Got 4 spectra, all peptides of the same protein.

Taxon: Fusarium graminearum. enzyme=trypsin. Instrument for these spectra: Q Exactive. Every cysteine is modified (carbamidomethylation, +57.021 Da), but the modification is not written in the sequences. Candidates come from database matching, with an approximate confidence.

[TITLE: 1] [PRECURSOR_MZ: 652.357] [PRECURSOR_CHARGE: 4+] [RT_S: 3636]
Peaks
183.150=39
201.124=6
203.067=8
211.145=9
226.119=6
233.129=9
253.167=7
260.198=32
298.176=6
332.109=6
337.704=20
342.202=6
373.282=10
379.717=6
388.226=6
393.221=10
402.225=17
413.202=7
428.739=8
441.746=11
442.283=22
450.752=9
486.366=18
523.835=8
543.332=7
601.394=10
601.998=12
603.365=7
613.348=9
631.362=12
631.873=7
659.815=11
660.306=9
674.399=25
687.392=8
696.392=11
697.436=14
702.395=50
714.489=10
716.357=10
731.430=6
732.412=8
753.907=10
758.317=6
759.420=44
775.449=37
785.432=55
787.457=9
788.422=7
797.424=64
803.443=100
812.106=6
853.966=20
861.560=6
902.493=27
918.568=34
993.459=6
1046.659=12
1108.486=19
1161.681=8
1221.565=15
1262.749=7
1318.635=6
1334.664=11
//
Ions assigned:
260.198  y2+
373.282  y3+
486.366  y4+
601.394  y5+
918.568  y8+
1046.659  y9+
523.835  y9++
1161.681  y10+
1262.749  y11+
631.873  y11++
696.392  y12++
753.907  y13++
797.424  y14++
853.966  y15++
902.493  y16++
601.998  y16+++
442.283  b4+
702.395  b6+
803.443  b7+
402.225  b7++
450.752  b8++
687.392  y12-H2O++
788.422  y14-H2O++
785.432  b7-H2O+
393.221  b7-H2O++
441.746  b8-H2O++
674.399  a6+
775.449  a7+
183.150  int. PI-CO
201.124  int. IS
203.067  int. SD
211.145  int. PI
298.176  int. PIS
332.109  int. SDE
342.202  int. LDL
413.202  int. PISD
Interpretation: ATLRPYTPISDETDKGFLDLLIK (99%)

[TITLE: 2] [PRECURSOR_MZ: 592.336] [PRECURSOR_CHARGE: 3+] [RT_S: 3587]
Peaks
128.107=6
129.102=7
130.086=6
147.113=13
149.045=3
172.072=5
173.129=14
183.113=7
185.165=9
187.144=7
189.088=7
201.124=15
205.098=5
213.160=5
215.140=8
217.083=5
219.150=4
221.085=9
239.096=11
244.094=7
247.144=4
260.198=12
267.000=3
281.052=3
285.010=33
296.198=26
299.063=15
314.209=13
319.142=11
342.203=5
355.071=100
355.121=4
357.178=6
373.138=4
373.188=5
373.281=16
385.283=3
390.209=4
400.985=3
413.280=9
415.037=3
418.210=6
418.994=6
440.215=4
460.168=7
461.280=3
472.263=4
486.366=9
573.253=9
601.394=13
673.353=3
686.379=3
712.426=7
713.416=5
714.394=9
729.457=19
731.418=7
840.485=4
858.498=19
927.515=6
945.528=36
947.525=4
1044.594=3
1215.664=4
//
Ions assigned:
147.113  y1+
260.198  y2+
373.281  y3+
187.144  y3++
486.366  y4+
601.394  y5+
729.457  y6+
858.498  y7+
945.528  y8+
1044.594  y9+
1215.664  y11+
201.124  b2+
314.209  b3+
413.280  b4+
731.418  b7+
129.102  y1-H2O+
130.086  y1-NH3+
712.426  y6-NH3+
840.485  y7-H2O+
927.515  y8-H2O+
673.353  y12-NH3++
183.113  b2-H2O+
296.198  b3-H2O+
714.394  b7-NH3+
173.129  a2+
385.283  a4+
172.072  int. GN
185.165  int. LV-CO
189.088  int. SE-CO
205.098  int. FG
213.160  int. LV
215.140  int. TL
217.083  int. SE
219.150  int. VF-CO
244.094  int. QD
247.144  int. VF
319.142  int. FGN
342.203  int. DIL
357.178  int. QDI
373.138  int. EQD
418.210  int. VFGN
460.168  int. SEQD
461.280  int. TLVF
Interpretation: VTLVFGNVSEQDILLK (99%)

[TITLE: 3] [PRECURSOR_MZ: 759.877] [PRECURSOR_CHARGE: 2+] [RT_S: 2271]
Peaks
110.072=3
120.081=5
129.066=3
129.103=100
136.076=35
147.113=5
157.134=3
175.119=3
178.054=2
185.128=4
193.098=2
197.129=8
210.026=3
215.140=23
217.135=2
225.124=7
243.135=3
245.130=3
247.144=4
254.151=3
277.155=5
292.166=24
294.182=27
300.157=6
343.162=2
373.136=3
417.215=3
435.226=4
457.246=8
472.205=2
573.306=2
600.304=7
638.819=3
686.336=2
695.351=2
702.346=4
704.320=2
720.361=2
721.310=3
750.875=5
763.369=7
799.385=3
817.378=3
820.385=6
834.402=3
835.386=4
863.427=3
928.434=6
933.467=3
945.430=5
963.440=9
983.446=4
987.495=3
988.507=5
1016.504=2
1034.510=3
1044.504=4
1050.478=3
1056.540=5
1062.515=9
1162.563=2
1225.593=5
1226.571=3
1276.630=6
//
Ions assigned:
294.182  y2+
457.246  y3+
928.434  y7+
1056.540  y8+
1276.630  y10+
638.819  y10++
695.351  y11++
243.135  b2+
300.157  b3+
720.361  b6+
835.386  b7+
963.440  b8+
1062.515  b9+
1225.593  b10+
277.155  y2-NH3+
225.124  b2-H2O+
573.306  b5-H2O+
702.346  b6-H2O+
817.378  b7-H2O+
945.430  b8-H2O+
1044.504  b9-H2O+
215.140  a2+
750.875  prec-H2O++
292.166  int. YK
343.162  int. DQV
373.136  int. EDQ
472.205  int. EDQV
120.081  imm F
136.076  imm Y
Interpretation: ELGYKEDQVYKF (99%)

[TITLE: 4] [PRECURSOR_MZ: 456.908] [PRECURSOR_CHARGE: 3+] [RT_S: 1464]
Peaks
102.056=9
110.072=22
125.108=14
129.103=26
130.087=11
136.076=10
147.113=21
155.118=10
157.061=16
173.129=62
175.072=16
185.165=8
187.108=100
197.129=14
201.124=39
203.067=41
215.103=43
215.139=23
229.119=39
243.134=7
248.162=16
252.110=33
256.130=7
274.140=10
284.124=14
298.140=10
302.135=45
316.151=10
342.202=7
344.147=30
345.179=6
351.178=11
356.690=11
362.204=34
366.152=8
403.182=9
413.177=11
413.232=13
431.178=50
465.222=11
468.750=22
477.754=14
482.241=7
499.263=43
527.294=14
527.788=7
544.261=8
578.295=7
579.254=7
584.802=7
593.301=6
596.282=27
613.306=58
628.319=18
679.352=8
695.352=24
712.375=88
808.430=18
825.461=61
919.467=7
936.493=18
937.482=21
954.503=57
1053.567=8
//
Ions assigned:
147.113  y1+
248.162  y2+
362.204  y3+
499.263  y4+
613.306  y5+
712.375  y6+
356.690  y6++
825.461  y7+
413.232  y7++
954.503  y8+
477.754  y8++
1053.567  y9+
527.294  y9++
584.802  y10++
628.319  y11++
201.124  b2+
316.151  b3+
544.261  b5+
129.103  y1-H2O+
130.087  y1-NH3+
345.179  y3-NH3+
482.241  y4-NH3+
596.282  y5-NH3+
695.352  y6-NH3+
808.430  y7-NH3+
936.493  y8-H2O+
937.482  y8-NH3+
468.750  y8-H2O++
298.140  b3-H2O+
173.129  a2+
175.072  int. SD-CO
187.108  int. DV-CO
203.067  int. SD
215.103  int. DV
215.139  int. EI-CO
229.119  int. VE
243.134  int. EI
252.110  int. NH
284.124  int. SDV-H2O
302.135  int. SDV
342.202  int. VEI
344.147  int. DVE
351.178  int. VNH
366.152  int. NHN
431.178  int. SDVE
465.222  int. VNHN
102.056  imm E
110.072  imm H
Interpretation: LSDVEIVNHNTK (99%)

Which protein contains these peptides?
NADH-cytochrome b5 reductase (FUG_LOCUS257972, A0A2H3FT63, Gibberella zeae).

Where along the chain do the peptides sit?
LSDVEIVNHNTK (87-98), ATLRPYTPISDETDKGFLDLLIK (131-153), VTLVFGNVSEQDILLK (221-236), ELGYKEDQVYKF (320-331).

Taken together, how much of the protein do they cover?
63 of 331 residues (19%).